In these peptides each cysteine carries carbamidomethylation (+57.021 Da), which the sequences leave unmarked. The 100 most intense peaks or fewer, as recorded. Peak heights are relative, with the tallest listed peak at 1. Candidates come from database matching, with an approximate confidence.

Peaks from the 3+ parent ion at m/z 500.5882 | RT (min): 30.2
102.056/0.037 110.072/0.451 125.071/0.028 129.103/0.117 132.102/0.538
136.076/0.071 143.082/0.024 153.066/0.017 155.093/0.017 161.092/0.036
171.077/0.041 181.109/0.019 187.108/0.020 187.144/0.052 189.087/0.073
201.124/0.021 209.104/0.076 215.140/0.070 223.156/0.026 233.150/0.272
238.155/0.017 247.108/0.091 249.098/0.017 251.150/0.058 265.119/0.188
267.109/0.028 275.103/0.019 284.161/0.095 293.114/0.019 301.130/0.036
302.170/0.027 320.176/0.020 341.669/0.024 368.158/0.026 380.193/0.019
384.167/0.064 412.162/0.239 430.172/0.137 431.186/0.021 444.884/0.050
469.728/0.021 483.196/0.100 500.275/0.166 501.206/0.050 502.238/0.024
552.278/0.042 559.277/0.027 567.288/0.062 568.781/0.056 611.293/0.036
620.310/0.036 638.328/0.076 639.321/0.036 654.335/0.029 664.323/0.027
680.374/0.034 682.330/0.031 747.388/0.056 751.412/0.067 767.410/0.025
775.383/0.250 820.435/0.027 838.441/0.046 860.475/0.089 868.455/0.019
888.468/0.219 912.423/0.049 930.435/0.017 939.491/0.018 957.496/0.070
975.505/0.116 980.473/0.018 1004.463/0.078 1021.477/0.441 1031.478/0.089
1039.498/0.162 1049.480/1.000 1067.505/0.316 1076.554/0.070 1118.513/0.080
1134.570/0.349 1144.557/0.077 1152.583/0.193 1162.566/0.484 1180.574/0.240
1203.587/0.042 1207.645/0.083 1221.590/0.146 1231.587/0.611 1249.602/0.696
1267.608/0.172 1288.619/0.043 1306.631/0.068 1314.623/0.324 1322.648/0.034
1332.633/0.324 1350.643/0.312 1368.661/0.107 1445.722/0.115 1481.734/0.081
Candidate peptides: {"EYHAKATEHLSTL": "99%"}
Chemical formula: C66H102N18O22 | Theoretical neutral mass: 1498.7416 Da | Matched intensity: 55% | Cleavages seen: 7 of 12 | Organism: Homo sapiens | Order taken from the database: E1-Y2, A4-E8
Fragment assignments: 102.056 -> a1, 110.072 -> immonium H, 132.102 -> y1, 136.076 -> immonium Y, 161.092 -> internal ST-CO, 171.077 -> internal ST-H2O, 181.109 -> internal HA-CO, 189.087 -> internal ST, 201.124 -> internal LS, 209.104 -> internal HA, 215.140 -> y2-H2O, 223.156 -> internal HL-CO, 233.150 -> y2, 249.098 -> internal EH-H2O, 251.150 -> internal HL, 265.119 -> a2, 267.109 -> internal EH, 275.103 -> b2-H2O, 293.114 -> b2, 301.130 -> internal YH, 302.170 -> y3-H2O, 341.669 -> b6-H2O²⁺, 368.158 -> internal TEH, 380.193 -> internal EHL, 412.162 -> b3-H2O, 430.172 -> b3, 483.196 -> b4-H2O, 611.293 -> b5-H2O, 682.330 -> b6-H2O, 912.423 -> b8-H2O, 930.435 -> b8, 1039.498 -> a9, 1049.480 -> b9-H2O, 1067.505 -> b9, 1152.583 -> a10, 1162.566 -> b10-H2O, 1180.574 -> b10, 1207.645 -> y11, 1249.602 -> b11-H2O, 1267.608 -> b11, 1350.643 -> b12-H2O, 1368.661 -> b12

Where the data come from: The sample material stems from Homo sapiens. Sample conditions: material: serum. These peptides were analyzed without prior protease digestion. The instrument was Q Exactive.